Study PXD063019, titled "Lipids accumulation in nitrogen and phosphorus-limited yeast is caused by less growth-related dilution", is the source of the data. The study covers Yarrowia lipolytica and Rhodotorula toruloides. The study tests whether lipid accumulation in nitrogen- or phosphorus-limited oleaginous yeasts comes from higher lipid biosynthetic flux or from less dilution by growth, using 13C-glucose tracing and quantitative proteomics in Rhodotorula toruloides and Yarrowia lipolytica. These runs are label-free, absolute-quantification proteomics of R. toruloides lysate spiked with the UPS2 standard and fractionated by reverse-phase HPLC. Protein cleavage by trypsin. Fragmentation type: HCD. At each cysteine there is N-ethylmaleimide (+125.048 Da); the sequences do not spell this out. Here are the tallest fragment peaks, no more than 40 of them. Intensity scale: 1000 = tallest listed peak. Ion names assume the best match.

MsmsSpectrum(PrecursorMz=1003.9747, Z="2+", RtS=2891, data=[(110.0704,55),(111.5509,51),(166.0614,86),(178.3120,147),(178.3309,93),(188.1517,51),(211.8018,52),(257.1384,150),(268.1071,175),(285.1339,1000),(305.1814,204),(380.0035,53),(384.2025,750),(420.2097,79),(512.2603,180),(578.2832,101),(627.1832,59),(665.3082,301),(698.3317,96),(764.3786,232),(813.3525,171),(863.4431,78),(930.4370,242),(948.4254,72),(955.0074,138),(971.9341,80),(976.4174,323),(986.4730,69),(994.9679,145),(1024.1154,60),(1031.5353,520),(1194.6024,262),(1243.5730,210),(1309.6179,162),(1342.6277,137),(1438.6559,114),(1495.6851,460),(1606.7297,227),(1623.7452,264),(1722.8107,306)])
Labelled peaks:
ion	m/z
y3 +GTK	305.1814
y4 +D	420.2097
y6 +SA	578.2832
y7 +S	665.3082
y8 +V	764.3786
y9 +V	863.4431
y11 +PA	1031.5353
y12 +Y	1194.6024
y13 +D	1309.6179
y14 +E	1438.6559
y15 +G	1495.6851
y16 +Q	1623.7452
y17 +V	1722.8107
y18++ +H	930.4370
b2 +FH	285.1339
b3 +V	384.2025
b4 +Q	512.2603
b6 +GE	698.3317
b7 +D	813.3525
b8 +Y	976.4174
b11 +PAV	1243.5730
b12 +V	1342.6277
y16-NH3	1606.7297
a2	257.1384
a8	948.4254
precursor-H2O++	994.9679
imm. H	110.0704
Call: FHVQGEDYPAVVSSADGTK
Confidence in the match: 0.99
PTMs: none; Formula: C88H131N23O31; Monoisotopic mass: 2005.9381 Da; Intensity explained: 86%; Bonds covered: 14 of 18; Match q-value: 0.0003; Protein's organism: Rhodotorula toruloides; Order not fixed by the main ion series: P9-A10, S14-A15, G17-K19